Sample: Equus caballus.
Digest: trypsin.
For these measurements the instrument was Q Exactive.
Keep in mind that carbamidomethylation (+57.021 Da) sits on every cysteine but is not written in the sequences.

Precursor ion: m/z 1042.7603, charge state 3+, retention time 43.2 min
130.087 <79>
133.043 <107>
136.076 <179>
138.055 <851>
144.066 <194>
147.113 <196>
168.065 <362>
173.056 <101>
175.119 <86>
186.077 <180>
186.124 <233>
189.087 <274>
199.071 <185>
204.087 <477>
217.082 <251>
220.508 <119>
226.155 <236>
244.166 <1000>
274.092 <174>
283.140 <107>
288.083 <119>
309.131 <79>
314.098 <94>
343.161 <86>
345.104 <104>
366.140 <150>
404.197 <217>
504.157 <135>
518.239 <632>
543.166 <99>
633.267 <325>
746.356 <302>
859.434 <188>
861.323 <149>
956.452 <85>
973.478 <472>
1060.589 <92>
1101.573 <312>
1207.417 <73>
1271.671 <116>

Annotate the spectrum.
147.113 y1; 244.166 y2; 404.197 y3; 518.239 y4; 633.267 y5; 746.356 y6; 859.434 y7; 973.478 y8; 1101.573 y9; 1271.671 y11; 217.082 b2; 504.157 b5; 861.323 b9; 1207.417 b12; 130.087 y1-17; 226.155 y2-18; 956.452 y8-17; 199.071 b2-18; 314.098 b3-18; 543.166 b6-18; 189.087 a2; 173.056 internal DG; 186.124 internal GK; 288.083 internal DGD; 343.161 internal LDN; 345.104 internal DGDG; 133.043 immonium C(cam)

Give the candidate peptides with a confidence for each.
DTDGDGKGDACDDDMDGDGIKNILDNCPK, probability 99%